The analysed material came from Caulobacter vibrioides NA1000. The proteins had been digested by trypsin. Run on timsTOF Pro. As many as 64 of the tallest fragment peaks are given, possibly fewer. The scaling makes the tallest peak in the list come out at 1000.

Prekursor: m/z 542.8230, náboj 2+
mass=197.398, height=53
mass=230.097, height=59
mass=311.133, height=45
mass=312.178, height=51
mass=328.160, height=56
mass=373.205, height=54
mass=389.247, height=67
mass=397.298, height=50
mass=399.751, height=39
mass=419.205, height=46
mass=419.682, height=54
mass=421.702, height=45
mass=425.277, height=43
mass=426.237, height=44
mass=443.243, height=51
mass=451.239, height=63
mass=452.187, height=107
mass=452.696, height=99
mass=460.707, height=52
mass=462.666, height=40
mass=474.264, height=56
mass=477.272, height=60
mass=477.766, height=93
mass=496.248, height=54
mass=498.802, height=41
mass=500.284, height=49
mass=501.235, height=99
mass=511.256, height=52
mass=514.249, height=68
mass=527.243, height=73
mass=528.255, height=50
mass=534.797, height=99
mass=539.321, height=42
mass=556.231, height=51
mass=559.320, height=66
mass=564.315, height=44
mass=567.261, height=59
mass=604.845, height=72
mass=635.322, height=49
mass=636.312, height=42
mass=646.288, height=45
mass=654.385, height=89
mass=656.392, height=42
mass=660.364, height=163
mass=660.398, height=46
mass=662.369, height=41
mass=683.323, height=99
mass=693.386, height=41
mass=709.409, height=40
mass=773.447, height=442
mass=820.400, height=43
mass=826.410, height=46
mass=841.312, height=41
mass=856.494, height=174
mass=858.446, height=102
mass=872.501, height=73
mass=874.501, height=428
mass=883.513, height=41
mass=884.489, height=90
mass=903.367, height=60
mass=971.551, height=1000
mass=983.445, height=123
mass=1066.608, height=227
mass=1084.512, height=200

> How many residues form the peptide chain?
It contains 10 residues.

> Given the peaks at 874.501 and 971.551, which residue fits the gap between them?
For a gap of 97.050, the match is proline (P), with residue mass 97.053.

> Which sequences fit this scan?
{"LPTLTQLNGK": "near certain"}

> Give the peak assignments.
559.320 → y5
660.364 → y6
773.447 → y7
874.501 → y8
971.551 → y9
425.277 → b4
654.385 → b6
856.494 → y8-H2O
477.272 → y9-H2O^2
477.766 → y9-NH3^2

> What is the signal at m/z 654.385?
The ion b6 gives the peak at m/z 654.385; it corresponds to the first 6 residues (LPTLTQ), charge 1+.